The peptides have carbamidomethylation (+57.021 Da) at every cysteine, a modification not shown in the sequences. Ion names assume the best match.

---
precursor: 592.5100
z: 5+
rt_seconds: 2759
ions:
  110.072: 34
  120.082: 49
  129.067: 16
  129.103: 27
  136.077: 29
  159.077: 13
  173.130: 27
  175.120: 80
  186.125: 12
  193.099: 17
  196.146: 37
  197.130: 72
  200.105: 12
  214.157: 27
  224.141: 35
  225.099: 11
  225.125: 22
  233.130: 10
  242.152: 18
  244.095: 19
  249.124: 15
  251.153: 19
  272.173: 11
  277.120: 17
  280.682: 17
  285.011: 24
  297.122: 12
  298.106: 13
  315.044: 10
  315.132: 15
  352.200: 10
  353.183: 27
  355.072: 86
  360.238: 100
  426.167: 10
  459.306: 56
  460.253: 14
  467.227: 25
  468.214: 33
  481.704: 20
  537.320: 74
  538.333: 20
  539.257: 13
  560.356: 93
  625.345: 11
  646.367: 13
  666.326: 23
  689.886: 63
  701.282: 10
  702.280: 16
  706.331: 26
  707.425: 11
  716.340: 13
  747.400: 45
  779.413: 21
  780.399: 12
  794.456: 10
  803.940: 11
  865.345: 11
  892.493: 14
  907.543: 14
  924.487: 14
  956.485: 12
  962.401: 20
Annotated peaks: immonium H (110.07) | immonium F (120.08) | y1 (175.12) | internal-GK (186.13) | internal-AQ (200.11) | a2 (214.16) | b2-18 (224.14) | internal-HS (225.10) | b2-17 (225.13) | b2 (242.15) | internal-QD (244.10) | internal-LH (251.15) | y5^2+ (280.68) | internal-QDA (315.13) | b3-18 (352.20) | b3-17 (353.18) | y3 (360.24) | y4 (459.31) | b4-18 (467.23) | b4-17 (468.21) | y5 (560.36) | y12^2+ (646.37) | b6-18 (666.33) | y13^2+ (689.89) | y14^2+ (747.40) | b7-18 (779.41) | b7-17 (780.40) | y15^2+ (803.94) | b8-18 (892.49)
Leading candidate: QLQDAQILHSM(+15.99)AIDSGFRNSGITVGKR
Confidence in the match: good, 90%
Monoisotopic mass: 2957.5141 Da; Mass error: -0.2 ppm; Intensity explained: 55%; Bond coverage: 9 of 26; Measured neutral mass: 2957.514 Da

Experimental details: Sample source (organism): Homo sapiens. The enzyme used for digestion was trypsin. Fragmentation = HCD.